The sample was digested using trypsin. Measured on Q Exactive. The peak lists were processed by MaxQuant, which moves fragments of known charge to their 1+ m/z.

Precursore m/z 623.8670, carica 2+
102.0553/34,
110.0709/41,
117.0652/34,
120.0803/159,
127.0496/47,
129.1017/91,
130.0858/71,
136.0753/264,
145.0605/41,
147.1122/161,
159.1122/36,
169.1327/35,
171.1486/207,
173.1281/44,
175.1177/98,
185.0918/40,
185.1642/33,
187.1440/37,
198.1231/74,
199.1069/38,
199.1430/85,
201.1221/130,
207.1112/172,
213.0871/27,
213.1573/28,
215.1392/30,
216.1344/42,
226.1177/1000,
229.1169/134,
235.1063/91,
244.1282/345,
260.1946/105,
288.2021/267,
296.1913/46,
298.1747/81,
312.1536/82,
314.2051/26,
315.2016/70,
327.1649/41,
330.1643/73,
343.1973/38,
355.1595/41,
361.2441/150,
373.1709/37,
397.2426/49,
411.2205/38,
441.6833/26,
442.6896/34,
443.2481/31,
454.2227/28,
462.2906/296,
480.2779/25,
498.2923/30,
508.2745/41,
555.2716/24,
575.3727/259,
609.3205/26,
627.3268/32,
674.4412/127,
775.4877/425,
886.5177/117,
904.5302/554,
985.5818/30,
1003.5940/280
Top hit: GSVVETVLTTLK
P(correct): 99%
Runners-up: none
Formula: C55H99N13O19
Error: +1.1 ppm
Intensity explained: 74%
Bond coverage: 10 of 11
Observed mass: 1245.719 Da
Order not shown by the fragments: G1-S2
Matched peaks: 226.1177 -> b3-H2O | 904.5302 -> y8 | 775.4877 -> y7 | 244.1282 -> b3 | 462.2906 -> y4 | 1003.5940 -> y9 | 575.3727 -> y5 | 171.1486 -> internal VV-CO | 147.1122 -> y1 | 361.2441 -> y3 | 229.1169 -> internal VE | 201.1221 -> internal TV | 674.4412 -> y6 | 886.5177 -> y8-H2O | 260.1946 -> y2 | 129.1017 -> y1-H2O | 199.1430 -> internal VV | 312.1536 -> internal VET-H2O | 330.1643 -> internal VET | 130.0858 -> y1-NH3 | 315.2016 -> a4 | 127.0496 -> b2-H2O | 173.1281 -> internal TV-CO | 216.1344 -> a3 | 145.0605 -> b2 | 343.1973 -> b4 | 187.1440 -> internal LT-CO | 102.0553 -> immonium E | 117.0652 -> a2 | 185.1642 -> internal VL-CO | 443.2481 -> internal ETVL | 215.1392 -> internal LT | 985.5818 -> y9-H2O | 454.2227 -> b5-H2O | 213.1573 -> internal VL | 314.2051 -> internal TVL | 555.2716 -> b6-H2O